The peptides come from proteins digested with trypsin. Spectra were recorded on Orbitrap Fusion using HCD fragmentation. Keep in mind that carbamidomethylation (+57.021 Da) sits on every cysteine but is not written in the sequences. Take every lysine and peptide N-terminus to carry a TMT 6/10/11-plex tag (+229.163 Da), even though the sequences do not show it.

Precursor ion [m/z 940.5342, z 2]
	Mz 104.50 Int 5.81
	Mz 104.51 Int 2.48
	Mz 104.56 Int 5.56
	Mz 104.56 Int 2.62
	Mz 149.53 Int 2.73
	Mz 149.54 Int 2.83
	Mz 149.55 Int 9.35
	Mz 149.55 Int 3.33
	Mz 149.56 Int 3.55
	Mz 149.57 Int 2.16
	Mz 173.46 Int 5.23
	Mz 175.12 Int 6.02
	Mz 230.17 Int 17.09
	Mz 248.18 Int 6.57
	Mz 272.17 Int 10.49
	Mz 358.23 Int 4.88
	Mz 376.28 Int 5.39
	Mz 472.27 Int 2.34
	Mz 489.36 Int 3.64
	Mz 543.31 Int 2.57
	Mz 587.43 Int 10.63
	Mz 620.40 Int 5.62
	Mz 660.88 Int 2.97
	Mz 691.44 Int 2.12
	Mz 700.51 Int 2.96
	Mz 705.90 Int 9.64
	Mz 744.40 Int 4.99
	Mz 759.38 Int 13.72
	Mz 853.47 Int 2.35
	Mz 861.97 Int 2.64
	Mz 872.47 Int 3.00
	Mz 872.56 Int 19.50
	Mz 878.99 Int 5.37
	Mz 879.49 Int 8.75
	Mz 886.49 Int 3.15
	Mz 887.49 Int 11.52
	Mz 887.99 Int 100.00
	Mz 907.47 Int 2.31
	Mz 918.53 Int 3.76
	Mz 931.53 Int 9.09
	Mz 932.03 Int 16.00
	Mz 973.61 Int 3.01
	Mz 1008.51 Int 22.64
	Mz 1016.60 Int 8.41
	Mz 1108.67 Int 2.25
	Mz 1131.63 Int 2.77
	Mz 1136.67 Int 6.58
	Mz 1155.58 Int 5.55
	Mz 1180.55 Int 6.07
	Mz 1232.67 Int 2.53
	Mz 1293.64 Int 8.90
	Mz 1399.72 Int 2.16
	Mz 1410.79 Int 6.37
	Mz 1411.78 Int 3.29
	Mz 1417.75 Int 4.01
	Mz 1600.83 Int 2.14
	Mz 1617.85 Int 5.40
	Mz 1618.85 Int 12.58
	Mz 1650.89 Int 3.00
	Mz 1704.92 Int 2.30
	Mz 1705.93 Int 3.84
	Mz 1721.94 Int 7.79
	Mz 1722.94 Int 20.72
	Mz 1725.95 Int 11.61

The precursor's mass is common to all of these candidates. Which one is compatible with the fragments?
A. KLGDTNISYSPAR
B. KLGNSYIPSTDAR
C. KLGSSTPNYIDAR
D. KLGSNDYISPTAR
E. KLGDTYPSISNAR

Candidate E. Totals of matched b and y ions: 11 for A, 7 for B, 7 for C, 7 for D and 13 for E.

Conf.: very high, 99%
What each peak is:
| m/z | ion |
|---|---|
| 175.12 | y1 |
| 230.17 | intact tag |
| 587.43 | b1 |
| 660.88 | b8(2+) |
| 700.51 | b2 |
| 744.40 | y7 |
| 853.47 | b12(2+) |
| 872.56 | b4 |
| 907.47 | y8 |
| 931.53 | p-H2O(2+) |
| 932.03 | p-NH3(2+) |
| 973.61 | b5 |
| 1008.51 | y9 |
| 1108.67 | a6 |
| 1136.67 | b6 |
| 1180.55 | y11 |
| 1293.64 | y12 |